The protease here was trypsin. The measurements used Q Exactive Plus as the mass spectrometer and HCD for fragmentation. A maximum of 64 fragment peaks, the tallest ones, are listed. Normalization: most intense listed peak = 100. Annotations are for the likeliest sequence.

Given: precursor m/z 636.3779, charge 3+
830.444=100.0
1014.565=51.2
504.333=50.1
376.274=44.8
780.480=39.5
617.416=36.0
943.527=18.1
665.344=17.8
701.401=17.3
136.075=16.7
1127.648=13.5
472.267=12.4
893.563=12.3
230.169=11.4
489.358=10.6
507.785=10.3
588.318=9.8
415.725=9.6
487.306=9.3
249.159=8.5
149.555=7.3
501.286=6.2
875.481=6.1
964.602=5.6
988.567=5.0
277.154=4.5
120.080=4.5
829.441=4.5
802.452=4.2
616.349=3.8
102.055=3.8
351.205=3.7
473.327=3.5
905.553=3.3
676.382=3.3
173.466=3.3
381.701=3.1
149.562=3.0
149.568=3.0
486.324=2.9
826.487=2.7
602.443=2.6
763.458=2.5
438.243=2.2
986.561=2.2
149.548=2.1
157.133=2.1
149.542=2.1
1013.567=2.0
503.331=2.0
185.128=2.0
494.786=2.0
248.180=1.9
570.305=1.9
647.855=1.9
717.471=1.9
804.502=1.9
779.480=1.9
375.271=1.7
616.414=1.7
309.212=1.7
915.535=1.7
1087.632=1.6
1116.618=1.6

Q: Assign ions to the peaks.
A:
376.274  y1+ +K[+229.1629]
504.333  y2+ +Q
617.416  y3+ +L
309.212  y3++
780.480  y4+ +Y
893.563  y5+ +I
964.602  y6+ +A
501.286  b3+ +[+229.1629]-VGD
588.318  b4+ +S
701.401  b5+ +L
830.444  b6+ +E
943.527  b7+ +I
1014.565  b8+ +A
1127.648  b9+ +I
486.324  y2-H2O+
487.306  y2-NH3+
763.458  y4-NH3+
570.305  b4-H2O+
802.452  a6+
915.535  a7+
157.133  int(IA-CO)
185.128  int(IA)
249.159  int(IY-CO)
277.154  int(IY)
102.055  Imm-E
136.075  Imm-Y
230.169  intact tag

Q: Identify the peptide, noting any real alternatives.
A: {"[+229.1629]-VGDSLEIAIYLQK[+229.1629]": 0.99}

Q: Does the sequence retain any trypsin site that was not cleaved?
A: The peptide contains none.

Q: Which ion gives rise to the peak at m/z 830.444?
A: m/z 830.444 corresponds to b6+, i.e. the first 6 residues (VGDSLE), charge 1+.